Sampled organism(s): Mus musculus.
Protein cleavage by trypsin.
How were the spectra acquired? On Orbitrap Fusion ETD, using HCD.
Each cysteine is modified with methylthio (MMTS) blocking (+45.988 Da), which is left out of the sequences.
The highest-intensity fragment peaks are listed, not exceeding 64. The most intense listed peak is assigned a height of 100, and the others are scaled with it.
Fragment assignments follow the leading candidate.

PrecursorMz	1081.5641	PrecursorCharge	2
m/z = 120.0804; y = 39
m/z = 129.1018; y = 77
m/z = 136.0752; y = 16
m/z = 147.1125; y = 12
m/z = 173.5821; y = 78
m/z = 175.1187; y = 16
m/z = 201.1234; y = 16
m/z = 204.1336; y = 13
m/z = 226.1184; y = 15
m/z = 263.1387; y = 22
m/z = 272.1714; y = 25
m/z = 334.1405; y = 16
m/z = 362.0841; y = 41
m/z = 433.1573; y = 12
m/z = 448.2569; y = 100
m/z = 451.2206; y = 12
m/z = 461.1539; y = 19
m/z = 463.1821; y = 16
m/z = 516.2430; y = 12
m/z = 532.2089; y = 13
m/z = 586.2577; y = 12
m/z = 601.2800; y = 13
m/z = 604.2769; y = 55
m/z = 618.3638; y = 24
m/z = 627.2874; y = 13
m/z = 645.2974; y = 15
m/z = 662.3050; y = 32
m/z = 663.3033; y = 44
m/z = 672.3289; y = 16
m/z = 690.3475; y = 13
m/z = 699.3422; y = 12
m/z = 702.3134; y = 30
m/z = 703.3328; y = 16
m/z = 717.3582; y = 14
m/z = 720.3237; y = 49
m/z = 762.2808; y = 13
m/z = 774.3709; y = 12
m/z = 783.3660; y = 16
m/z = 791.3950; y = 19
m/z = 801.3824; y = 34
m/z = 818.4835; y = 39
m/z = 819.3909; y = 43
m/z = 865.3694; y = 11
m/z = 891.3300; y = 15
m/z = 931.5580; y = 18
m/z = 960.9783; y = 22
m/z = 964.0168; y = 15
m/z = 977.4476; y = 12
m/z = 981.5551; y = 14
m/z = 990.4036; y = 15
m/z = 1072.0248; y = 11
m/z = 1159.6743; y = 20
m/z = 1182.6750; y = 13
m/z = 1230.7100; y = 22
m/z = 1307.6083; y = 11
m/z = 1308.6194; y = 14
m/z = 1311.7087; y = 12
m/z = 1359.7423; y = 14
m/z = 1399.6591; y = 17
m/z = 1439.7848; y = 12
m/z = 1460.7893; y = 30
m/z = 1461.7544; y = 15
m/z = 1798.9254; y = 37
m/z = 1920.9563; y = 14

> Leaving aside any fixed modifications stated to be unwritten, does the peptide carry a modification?
No modifications to list.

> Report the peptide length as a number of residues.
Residues: 20.

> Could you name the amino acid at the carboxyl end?
Lysine (K).

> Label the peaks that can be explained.
448.2569: y4, 129.1018: y1-H2O, 362.0841: internal-PCD, 120.0804: imm. F, 818.4835: y8, 1460.7893: y14, 618.3638: y6, 1230.7100: y12, 960.9783: y18++, 1159.6743: y11, 461.1539: internal-PCDV, 931.5580: y9, 1359.7423: y13, 1920.9563: y18, 204.1336: y2, 147.1125: y1

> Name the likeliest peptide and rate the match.
KIPCDVTEAEVISLGLPFGK, 99%

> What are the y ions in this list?
y1, y2, y4, y6, y8, y9, y11, y12, y13, y14 and y18.

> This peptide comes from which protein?
Polypyrimidine tract-binding protein 3 (Ptbp3, Q8BHD7), residues 36 to 55.

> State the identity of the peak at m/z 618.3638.
m/z 618.3638 is assigned as y6, that is, the last 6 residues (GLPFGK), charge 1+.